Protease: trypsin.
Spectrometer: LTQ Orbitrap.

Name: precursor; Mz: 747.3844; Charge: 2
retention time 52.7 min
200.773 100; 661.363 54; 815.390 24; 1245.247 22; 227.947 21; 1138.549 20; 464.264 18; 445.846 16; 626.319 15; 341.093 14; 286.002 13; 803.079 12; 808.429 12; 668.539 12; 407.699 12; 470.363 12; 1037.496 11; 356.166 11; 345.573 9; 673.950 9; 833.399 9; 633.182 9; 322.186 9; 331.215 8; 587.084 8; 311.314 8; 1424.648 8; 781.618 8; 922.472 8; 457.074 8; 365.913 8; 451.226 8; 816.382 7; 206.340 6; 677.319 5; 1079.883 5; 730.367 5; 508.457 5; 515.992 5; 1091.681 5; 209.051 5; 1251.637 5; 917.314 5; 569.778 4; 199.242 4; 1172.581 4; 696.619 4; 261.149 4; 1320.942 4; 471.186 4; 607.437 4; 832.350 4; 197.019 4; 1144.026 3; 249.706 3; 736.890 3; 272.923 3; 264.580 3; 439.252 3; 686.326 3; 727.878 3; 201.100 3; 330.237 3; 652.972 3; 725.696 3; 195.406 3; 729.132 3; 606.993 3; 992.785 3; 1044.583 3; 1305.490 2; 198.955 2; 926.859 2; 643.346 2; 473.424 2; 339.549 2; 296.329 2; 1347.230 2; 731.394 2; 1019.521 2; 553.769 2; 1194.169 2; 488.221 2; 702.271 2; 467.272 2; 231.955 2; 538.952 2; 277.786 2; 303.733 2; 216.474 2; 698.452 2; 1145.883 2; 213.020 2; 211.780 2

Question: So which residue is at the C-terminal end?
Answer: Arginine (R).

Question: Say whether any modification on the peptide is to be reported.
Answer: The answer is yes: deamidation on Q10.

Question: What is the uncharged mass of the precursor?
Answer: Computed: 1492.754 Da. Method: (m/z − 1.00728) × 2.

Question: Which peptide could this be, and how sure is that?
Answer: EIITDNFPIQ[+0.9840]FR
Match probability: 99%
Other contenders: none found

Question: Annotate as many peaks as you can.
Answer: 322.19 -> y2, 439.25 -> b4-H2O, 451.23 -> y3, 569.78 -> y9^2, 626.32 -> y10^2, 661.36 -> y5, 686.33 -> b6, 808.43 -> y6, 815.39 -> b7-H2O, 816.38 -> b7-NH3, 833.40 -> b7, 922.47 -> y7, 1037.50 -> y8, 1138.55 -> y9, 1172.58 -> b10, 1251.64 -> y10

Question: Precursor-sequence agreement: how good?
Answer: Theoretical m/z 747.3854; mass error -1.3 ppm.

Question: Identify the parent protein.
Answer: 30K protein 24 (101735775, H9B457), residues 80 to 91.

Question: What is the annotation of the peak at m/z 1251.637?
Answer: m/z: 1251.637 | Ion: y10 | Description: the last 10 residues (ITDNFPIQFR), charge 1+